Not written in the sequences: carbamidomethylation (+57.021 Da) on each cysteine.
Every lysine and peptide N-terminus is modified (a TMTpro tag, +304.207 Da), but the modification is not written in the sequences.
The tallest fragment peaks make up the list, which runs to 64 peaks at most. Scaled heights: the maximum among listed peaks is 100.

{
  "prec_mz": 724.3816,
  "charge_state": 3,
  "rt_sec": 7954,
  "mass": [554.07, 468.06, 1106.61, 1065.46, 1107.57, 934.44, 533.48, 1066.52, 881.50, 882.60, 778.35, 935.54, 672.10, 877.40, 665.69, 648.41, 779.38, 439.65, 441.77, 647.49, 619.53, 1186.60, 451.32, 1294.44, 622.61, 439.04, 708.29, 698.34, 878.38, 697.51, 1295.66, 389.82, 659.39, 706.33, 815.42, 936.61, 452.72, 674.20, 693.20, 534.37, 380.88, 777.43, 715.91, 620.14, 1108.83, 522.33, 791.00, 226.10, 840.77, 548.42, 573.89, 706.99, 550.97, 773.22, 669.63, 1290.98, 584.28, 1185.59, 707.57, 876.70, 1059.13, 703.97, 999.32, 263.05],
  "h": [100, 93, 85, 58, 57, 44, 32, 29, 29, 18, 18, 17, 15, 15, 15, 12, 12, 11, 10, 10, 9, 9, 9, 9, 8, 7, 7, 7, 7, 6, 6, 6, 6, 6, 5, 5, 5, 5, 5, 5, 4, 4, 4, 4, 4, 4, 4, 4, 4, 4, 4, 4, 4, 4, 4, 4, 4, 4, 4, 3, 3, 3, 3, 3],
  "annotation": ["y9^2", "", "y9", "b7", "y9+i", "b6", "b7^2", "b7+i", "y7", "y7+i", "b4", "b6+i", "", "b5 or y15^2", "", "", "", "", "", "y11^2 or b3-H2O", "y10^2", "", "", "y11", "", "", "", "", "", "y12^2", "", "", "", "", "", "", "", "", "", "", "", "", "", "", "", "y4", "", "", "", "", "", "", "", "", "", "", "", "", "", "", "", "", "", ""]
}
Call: ICSLVGMPQPDFSFLR
Confidence: very high
PTMs: only the fixed ones
Elemental formula: C92[13C]7H156N22[15N]2O26S2
Monoisotopic mass: 2170.1240 Da
Precursor mass error: -0.5 ppm
Intensity explained: 60%
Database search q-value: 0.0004
Observed mass: 2170.123 Da

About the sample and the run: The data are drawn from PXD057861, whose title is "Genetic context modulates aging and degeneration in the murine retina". The sample is from Mus musculus. The sample: material: retina; mixed conditions: nine mouse strains at 4, 12 and 18 months, both sexes, plus pooled carrier channel. Proteolysis was carried out with trypsin. Run on Orbitrap Eclipse, fragmented with CID. The fragment scans are low resolution (about ±0.5 m/z).